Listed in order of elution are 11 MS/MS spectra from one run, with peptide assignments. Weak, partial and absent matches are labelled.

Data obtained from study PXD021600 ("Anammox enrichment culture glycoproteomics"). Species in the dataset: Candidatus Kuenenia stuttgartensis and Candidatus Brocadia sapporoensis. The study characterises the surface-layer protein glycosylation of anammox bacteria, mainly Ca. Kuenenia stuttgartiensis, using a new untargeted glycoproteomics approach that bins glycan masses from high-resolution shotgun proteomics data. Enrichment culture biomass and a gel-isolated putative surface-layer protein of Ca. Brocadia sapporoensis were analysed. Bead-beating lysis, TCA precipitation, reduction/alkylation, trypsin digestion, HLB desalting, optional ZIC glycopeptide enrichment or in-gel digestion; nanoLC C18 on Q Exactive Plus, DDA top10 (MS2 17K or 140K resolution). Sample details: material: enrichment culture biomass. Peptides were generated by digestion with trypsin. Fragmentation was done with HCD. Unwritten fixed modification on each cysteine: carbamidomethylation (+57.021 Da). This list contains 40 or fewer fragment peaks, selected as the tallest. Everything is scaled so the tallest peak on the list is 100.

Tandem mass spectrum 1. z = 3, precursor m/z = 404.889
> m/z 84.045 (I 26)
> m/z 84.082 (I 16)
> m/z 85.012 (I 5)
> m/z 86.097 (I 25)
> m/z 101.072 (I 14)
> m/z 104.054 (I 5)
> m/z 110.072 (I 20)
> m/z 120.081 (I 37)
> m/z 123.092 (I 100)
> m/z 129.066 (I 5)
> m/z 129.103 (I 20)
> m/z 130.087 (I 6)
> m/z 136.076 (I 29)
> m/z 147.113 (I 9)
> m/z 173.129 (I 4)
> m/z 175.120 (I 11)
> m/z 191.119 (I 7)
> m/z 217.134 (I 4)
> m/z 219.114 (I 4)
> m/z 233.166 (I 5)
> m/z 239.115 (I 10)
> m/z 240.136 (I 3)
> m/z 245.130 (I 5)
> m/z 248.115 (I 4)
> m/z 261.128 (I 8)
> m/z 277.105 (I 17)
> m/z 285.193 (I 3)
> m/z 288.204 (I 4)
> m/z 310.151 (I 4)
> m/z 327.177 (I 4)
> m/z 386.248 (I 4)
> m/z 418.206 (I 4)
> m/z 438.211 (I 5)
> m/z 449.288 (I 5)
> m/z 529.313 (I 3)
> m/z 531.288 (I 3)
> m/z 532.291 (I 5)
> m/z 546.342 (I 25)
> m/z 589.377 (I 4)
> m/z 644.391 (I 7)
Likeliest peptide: unknown
Neutral mass: 1211.645 Da

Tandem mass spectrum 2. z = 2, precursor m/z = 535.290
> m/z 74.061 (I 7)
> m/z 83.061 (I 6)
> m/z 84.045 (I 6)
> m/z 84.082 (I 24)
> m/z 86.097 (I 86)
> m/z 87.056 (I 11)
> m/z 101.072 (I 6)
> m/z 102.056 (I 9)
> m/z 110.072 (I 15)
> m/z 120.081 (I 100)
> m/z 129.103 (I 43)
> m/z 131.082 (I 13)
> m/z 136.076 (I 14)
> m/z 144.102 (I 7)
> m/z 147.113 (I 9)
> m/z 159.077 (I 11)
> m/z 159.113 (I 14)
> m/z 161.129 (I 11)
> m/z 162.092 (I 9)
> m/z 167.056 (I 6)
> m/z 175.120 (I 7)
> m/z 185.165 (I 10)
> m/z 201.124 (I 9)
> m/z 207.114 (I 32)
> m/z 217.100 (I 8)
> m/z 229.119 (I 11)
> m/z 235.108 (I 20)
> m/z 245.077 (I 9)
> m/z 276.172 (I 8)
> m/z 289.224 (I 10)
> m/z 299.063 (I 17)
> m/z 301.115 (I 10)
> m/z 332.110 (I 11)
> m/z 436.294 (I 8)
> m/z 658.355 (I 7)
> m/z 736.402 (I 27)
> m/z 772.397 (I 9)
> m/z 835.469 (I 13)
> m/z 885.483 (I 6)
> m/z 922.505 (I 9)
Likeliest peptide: FSVGQDFK(me)K, fairly high
Share of listed intensity explained: 50%; Backbone bonds with an ion: 6 of 8; Neutral mass: 1068.565 Da; Order not fixed by the main ion series: G4-D6
Identified fragments: y1 (147.113), y2 (289.224), y3 (436.294), y6 (736.402), y7 (835.469), y8 (922.505), b2 (235.108), y1-H2O (129.103), b2-H2O (217.100), a2 (207.114), internal GQD (301.115), imm. Q-NH3 (84.045), imm. K-NH3 (84.082), imm. Q (101.072), imm. F (120.081)

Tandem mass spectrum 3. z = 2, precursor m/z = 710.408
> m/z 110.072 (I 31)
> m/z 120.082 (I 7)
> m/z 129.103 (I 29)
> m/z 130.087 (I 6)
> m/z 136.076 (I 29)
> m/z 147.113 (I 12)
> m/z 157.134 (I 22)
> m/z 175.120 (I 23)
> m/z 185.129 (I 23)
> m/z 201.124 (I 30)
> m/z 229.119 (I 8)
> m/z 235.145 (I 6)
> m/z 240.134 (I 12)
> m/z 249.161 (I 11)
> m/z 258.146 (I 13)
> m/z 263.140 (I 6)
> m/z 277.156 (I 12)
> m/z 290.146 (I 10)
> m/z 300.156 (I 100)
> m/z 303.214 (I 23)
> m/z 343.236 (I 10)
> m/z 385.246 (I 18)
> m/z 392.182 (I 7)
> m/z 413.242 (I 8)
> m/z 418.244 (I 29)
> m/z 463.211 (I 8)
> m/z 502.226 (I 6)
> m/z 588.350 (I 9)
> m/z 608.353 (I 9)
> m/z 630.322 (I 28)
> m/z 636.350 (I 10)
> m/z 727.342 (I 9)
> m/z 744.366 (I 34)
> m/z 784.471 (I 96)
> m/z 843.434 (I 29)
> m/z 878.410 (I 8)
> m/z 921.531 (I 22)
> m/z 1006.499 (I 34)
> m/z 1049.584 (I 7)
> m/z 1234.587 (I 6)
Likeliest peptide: LSGLQHPVATLQR, high
Share of listed intensity explained: 35%; Backbone bonds with an ion: 7 of 12; Neutral mass: 1418.801 Da; Order not fixed by the main ion series: L1-S2, P7-V8, A9-Q12
Identified fragments: y1 (175.120), y5 (588.350), y7 (784.471), y8 (921.531), y9 (1049.584), b2 (201.124), b3 (258.146), b6 (636.350), b3-H2O (240.134), a6 (608.353), internal VATL (385.246), imm. H (110.072)

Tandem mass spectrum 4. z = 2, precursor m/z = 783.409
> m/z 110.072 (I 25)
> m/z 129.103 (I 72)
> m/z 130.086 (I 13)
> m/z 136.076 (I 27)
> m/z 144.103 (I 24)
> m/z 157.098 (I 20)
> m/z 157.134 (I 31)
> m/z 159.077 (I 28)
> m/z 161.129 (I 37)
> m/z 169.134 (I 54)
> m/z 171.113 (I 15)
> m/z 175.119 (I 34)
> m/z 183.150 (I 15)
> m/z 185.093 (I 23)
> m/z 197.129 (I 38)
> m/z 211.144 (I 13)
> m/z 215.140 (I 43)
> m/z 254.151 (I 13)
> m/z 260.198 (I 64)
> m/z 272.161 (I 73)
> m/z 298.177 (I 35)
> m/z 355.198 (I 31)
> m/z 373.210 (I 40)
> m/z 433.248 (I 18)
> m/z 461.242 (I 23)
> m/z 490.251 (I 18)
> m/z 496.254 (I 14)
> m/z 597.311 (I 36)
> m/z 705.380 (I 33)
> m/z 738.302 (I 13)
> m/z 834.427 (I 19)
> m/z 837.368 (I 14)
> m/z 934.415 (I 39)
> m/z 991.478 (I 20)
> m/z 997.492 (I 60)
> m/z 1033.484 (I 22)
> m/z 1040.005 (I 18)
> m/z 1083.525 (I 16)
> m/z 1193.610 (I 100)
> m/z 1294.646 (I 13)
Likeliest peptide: unidentified
Neutral mass: 1564.803 Da

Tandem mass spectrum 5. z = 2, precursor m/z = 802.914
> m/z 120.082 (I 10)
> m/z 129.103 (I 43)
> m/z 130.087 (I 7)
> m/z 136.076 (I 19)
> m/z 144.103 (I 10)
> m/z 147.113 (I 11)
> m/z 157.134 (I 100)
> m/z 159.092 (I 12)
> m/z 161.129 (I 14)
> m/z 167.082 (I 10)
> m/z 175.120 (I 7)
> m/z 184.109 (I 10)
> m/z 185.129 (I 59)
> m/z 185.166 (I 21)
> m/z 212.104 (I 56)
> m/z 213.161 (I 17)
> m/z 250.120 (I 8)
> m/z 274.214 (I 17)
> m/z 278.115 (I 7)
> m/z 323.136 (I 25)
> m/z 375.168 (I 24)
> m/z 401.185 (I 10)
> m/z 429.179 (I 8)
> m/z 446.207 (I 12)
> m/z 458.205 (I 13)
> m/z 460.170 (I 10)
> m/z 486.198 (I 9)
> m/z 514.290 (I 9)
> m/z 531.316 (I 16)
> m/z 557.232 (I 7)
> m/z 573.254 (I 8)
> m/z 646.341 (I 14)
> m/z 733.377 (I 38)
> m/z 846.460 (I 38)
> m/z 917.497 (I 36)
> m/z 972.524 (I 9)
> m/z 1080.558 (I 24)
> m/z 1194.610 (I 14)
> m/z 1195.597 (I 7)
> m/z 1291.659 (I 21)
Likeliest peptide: AIEPNYALSDQE(me)IK, low; AIEPNYALSDQEIK(me), very low
Too few site-determining ions to place the modification firmly.
Neutral mass: 1603.813 Da
Identified fragments under the best match: y1 (147.113), y4 (531.316), y5 (646.341), y6 (733.377), y7 (846.460), y8 (917.497), y9 (1080.558), y10 (1194.610), y11 (1291.659), b2 (185.129), y1-H2O (129.103), y1-NH3 (130.087), y4-NH3 (514.290), a2 (157.134), internal PN-CO (184.109), internal PN (212.104), internal NY-CO (250.120), internal NY (278.115), internal PNY (375.168), internal PNYA (446.207), imm. Y (136.076)

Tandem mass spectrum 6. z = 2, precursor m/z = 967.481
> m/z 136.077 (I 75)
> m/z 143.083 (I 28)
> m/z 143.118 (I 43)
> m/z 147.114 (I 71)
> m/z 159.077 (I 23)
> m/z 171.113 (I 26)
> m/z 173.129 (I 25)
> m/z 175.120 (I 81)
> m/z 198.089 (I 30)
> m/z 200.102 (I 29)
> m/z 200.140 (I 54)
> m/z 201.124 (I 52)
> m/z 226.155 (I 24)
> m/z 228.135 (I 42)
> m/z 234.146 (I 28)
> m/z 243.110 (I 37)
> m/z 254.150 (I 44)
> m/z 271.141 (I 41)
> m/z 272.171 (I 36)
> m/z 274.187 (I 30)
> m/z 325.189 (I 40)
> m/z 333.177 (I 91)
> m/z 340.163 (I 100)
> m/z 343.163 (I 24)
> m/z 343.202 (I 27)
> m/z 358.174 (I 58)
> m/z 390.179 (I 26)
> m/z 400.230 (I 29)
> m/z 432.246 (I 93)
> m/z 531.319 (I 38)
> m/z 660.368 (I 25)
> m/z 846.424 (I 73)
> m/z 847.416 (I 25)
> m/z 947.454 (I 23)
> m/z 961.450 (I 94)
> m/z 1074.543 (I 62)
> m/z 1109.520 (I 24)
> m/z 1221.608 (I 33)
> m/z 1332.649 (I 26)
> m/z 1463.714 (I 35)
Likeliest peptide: AAQSINQFLN(deam)GEEVVGEK, high
Share of listed intensity explained: 64%; Backbone bonds with an ion: 13 of 17; Neutral mass: 1932.947 Da; Order not fixed by the main ion series: N6-Q7, G11-E12, G16-E17
Identified fragments: y1 (147.114), y3 (333.177), y4 (432.246), y5 (531.319), y6 (660.368), y8 (846.424), y9 (961.450), y10 (1074.543), y11 (1221.608), y13 (1463.714), b2 (143.083), b3 (271.141), b4 (358.174), y12-NH3 (1332.649), b4-H2O (340.163), internal SI-CO (173.129), internal AQ (200.102), internal IN-CO (200.140), internal SI (201.124), internal IN (228.135), internal NQ (243.110), internal NQF (390.179)

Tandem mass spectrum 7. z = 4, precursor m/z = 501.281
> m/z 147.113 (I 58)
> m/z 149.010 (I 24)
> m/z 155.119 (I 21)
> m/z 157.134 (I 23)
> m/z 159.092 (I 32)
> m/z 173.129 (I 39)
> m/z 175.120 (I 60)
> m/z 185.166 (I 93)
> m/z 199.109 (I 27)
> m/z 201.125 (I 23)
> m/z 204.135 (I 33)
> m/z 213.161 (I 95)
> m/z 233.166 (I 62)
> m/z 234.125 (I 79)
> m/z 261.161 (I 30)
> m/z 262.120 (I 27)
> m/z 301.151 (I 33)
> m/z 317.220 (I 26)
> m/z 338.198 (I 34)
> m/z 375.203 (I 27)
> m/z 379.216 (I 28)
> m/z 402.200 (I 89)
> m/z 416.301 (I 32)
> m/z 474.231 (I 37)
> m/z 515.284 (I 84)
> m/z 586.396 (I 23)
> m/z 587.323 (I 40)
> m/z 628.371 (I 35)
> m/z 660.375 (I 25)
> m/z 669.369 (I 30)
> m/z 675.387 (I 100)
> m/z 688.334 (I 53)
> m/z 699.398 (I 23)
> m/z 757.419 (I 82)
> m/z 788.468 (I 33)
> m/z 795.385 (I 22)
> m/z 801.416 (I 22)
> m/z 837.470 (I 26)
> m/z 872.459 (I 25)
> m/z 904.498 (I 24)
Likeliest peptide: IFADVLRNPAFPEDKIR as its M+1 isotope, fairly high
Share of listed intensity explained: 20%; Backbone bonds with an ion: 6 of 16; Neutral mass: 2001.095 Da (M+1 peak); Order not fixed by the main ion series: I1-F2, A3-A10, E13-D14, K15-I16
Identified fragments: y1 (175.120), y3 (416.301), y5 (660.375), y6 (757.419), y6^2+ (379.216), y7 (904.498), b2 (261.161), a2 (233.166)

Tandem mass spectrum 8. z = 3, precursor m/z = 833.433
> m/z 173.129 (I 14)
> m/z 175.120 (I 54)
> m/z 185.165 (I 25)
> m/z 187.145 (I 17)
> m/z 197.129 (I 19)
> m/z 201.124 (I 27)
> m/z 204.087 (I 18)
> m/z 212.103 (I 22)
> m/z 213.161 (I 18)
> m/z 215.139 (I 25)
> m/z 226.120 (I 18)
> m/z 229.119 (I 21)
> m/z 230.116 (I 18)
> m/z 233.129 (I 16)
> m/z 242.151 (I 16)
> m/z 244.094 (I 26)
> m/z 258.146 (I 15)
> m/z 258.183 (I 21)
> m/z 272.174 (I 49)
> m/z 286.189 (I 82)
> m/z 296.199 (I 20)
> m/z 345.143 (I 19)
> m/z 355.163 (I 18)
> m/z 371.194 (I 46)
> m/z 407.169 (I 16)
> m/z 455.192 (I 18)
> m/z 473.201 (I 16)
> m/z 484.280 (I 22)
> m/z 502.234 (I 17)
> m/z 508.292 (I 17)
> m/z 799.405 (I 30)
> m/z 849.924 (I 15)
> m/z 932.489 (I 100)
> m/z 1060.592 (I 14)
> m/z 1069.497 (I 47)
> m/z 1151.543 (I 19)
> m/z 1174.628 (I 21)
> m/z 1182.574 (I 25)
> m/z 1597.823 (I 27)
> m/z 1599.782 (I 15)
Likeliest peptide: TGADGALVITPYYNKPTPEGLYR as its M+2 isotope, fairly high
Share of listed intensity explained: 40%; Backbone bonds with an ion: 10 of 22; Neutral mass: 2497.277 Da (M+2 peak); Order not fixed by the main ion series: T1-A3, G5-A6, L7-I9, P11-Y13, P16-E19, G20-Y22
Identified fragments: y1 (175.120), y4 (508.292), y8 (932.489), y9 (1060.592), y10 (1174.628), y13 (1597.823), y13^2+ (799.405), y14^2+ (849.924), b3 (230.116), b4 (345.143), b6 (473.201), b3-H2O (212.103), b6-H2O (455.192), internal GAL (242.151), internal GAD (244.094)

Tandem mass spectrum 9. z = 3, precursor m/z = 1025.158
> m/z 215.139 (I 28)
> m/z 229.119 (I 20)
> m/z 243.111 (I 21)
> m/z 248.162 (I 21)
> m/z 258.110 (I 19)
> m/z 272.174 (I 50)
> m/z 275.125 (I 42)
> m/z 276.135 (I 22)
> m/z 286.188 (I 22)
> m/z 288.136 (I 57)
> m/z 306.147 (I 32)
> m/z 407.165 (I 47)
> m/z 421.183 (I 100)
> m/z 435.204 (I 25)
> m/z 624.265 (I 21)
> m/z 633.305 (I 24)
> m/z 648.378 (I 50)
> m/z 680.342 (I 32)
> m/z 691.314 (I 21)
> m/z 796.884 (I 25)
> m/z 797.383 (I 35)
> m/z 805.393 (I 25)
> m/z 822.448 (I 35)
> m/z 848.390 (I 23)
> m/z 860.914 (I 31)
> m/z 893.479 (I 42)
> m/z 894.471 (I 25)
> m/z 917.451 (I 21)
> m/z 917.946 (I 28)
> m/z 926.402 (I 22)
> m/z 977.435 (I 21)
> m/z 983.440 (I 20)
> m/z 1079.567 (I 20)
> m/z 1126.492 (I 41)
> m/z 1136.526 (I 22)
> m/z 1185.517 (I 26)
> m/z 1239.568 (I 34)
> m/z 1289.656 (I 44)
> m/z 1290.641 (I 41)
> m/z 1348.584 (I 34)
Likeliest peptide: GAGLGGGHDEREQTLNQLLAEMDGFNSQK as its M+1 isotope, fairly high
Share of listed intensity explained: 27%; Backbone bonds with an ion: 7 of 28; Neutral mass: 3072.452 Da (M+1 peak); Order not fixed by the main ion series: G1-E12, Q13-N16, A20-E21, M22-D23, G24-K29
Identified fragments: y6 (680.342), y8 (926.402), y10 (1126.492), y11 (1239.568), b12 (1136.526), b16^2+ (796.884), b17^2+ (860.914), b18^2+ (917.451), b13-NH3^2+ (624.265), b14-NH3 (1348.584), b16^2+ iso1 (797.383), b18^2+ iso1 (917.946)

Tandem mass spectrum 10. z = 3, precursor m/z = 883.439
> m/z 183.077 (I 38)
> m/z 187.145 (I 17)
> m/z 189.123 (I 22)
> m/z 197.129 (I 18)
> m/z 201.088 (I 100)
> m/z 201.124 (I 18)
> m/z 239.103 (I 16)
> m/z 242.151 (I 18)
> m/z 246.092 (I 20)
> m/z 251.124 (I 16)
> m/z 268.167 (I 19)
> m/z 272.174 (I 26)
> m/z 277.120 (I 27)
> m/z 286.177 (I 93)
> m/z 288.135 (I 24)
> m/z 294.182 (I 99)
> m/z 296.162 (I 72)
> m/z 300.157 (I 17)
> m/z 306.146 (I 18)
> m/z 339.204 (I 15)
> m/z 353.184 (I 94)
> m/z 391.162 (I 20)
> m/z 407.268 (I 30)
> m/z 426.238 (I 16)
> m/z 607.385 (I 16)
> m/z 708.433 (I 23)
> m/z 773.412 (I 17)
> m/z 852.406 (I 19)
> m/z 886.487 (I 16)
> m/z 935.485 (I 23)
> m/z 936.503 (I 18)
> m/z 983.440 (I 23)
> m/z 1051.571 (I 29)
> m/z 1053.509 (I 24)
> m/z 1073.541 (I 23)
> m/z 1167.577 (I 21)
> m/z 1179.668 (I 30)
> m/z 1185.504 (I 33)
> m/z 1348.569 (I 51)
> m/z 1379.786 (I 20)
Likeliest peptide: EALGMFENMNMSIKDEVTSLIFK as its M+1 isotope, high
Share of listed intensity explained: 66%; Backbone bonds with an ion: 11 of 22; Neutral mass: 2647.295 Da (M+1 peak); Order not fixed by the main ion series: E1-A2, G4-M5, F6-E7, N8-M11, S12-I13, D15-V17, S19-L20, F22-K23
Identified fragments: y2 (294.182), y3 (407.268), y5 (607.385), y6 (708.433), y9 (1051.571), y10 (1179.668), y12 (1379.786), y16^2+ (935.485), y18^2+ (1073.541), y20^2+ (1167.577), b2 (201.088), b2-H2O (183.077), b3-H2O (296.162), b4-H2O (353.184), a3 (286.177), internal SI (201.124), internal ALG (242.151), internal NM (246.092), internal FE (277.120), internal FEN (391.162)

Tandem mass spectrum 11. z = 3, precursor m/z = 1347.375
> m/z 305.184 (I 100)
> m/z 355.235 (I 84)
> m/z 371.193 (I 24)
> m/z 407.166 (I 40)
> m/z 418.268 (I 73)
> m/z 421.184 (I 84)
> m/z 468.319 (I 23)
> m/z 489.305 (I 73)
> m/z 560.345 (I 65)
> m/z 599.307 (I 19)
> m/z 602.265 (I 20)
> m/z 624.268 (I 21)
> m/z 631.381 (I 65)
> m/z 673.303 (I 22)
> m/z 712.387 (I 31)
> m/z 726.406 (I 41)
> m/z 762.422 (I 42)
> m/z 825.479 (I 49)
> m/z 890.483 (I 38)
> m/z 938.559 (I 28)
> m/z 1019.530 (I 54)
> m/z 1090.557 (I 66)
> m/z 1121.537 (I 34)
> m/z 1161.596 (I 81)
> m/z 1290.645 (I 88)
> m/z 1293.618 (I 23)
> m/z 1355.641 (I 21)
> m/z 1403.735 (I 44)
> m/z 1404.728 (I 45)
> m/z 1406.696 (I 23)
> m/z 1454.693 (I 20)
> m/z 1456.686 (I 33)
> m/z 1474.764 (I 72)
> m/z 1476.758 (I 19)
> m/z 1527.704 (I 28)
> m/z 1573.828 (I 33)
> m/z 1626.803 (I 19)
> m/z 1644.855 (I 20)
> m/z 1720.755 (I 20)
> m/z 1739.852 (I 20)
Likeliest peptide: LLQLEEVIATPHLGASTEEAQYAVAIEAAEQMAAALTGK as its M+2 isotope, high
Share of listed intensity explained: 72%; Backbone bonds with an ion: 20 of 38; Neutral mass: 4039.103 Da (M+2 peak); Order not fixed by the main ion series: L1-Q3, A9-Y22, T37-K39
Identified fragments: y3 (305.184), y4 (418.268), y5 (489.305), y6 (560.345), y7 (631.381), y8 (762.422), y9 (890.483), y10 (1019.530), y11 (1090.557), y12 (1161.596), y13 (1290.645), y14 (1403.735), y15 (1474.764), y16 (1573.828), y17 (1644.855), b3 (355.235), b4 (468.319), b6 (726.406), b7 (825.479), b8 (938.559), b33^2+ (1739.852), internal QLE (371.193), y14 iso1 (1404.728)